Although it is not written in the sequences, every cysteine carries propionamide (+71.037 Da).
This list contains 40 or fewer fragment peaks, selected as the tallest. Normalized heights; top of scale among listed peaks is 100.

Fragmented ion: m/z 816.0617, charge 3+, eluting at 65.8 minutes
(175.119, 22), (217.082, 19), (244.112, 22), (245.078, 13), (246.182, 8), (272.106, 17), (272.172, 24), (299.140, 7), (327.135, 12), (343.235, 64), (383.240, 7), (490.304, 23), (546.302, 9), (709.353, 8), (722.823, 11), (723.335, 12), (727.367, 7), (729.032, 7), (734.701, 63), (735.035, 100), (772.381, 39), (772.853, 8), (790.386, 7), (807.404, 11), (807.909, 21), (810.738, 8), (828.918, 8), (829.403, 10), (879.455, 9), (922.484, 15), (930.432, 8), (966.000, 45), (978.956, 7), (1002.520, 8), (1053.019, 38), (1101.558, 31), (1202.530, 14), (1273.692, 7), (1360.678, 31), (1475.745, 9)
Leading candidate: DEPCSSTSRPALEEDVIYHVK (fairly high)
PTMs: only the fixed ones | Chemical formula: C104H164N28O38S | Bond coverage: 8 of 20 | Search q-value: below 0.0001 | Source protein: E3 ubiquitin-protein ligase UHRF1 (UHRF1, Q96T88) | Position in protein: 167-187 | Organism: Homo sapiens | Precursor neutral mass: 2445.163 Da
Peaks accounted for:
246.182: y2
383.240: y3
546.302: y4
1002.520: y8
922.484: y16++
966.000: y17++
1053.019: y18++
1101.558: y19++
734.701: y19+++
245.078: b2
722.823: b13++
217.082: a2
735.035: y19+++ iso1

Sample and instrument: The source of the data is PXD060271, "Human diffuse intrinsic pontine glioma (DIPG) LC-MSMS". Sample organism: Homo sapiens. Proteolytic enzyme: trypsin. Precursors were fragmented using HCD; instrument: Q Exactive HF.